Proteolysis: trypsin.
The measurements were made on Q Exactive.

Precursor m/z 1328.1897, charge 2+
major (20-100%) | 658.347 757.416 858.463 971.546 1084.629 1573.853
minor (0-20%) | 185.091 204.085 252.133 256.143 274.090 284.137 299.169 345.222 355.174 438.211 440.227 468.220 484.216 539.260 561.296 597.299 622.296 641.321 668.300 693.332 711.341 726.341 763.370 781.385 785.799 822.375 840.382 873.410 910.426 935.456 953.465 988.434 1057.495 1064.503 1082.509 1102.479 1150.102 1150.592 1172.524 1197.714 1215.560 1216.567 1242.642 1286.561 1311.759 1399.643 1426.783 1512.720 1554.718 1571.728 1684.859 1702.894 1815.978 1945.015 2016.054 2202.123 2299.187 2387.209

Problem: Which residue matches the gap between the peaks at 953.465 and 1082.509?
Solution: Gap of 129.044 observed, consistent with residue mass 129.043 for glutamate (E).

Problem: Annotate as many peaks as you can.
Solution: y3 +AVR (345.222), y5 +SE (561.296), y6 +P (658.347), y7 +V (757.416), y8 +T (858.463), y9 +L (971.546), y10 +I (1084.629), y11 +I (1197.714), y12 +N (1311.759), y13 +D (1426.783), y14 +F (1573.853), y15 +E (1702.894), y16 +L (1815.978), y17 +E (1945.015), y18 +A (2016.054), y19 +W (2202.123), y20 +P (2299.187), y20^2 (1150.102), b7 (711.341), b8 +E (840.382), b9 +L (953.465), b10 +E (1082.509), b14 (1571.728), y6-NH3 (641.321), b3-H2O (252.133), b6-H2O (622.296), b7-H2O (693.332), b8-H2O (822.375), b9-H2O (935.456), b10-H2O (1064.503), internal PS (185.091), internal PW-CO (256.143), internal PW (284.137), internal PWA (355.174), internal PSPW (468.220), internal PWAE (484.216), internal PSPWA (539.260), internal PWAEL (597.299), internal PSPWAE (668.300), internal PWAELE (726.341)

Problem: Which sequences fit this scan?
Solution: TAPSPWAELEFDNIILTVPSEAVR, probability 99%

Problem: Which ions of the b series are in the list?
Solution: b7, b8, b9, b10 and b14.

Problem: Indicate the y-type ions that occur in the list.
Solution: y3, y5, y6, y7, y8, y9, y10, y11, y12, y13, y14, y15, y16, y17, y18, y19 and y20.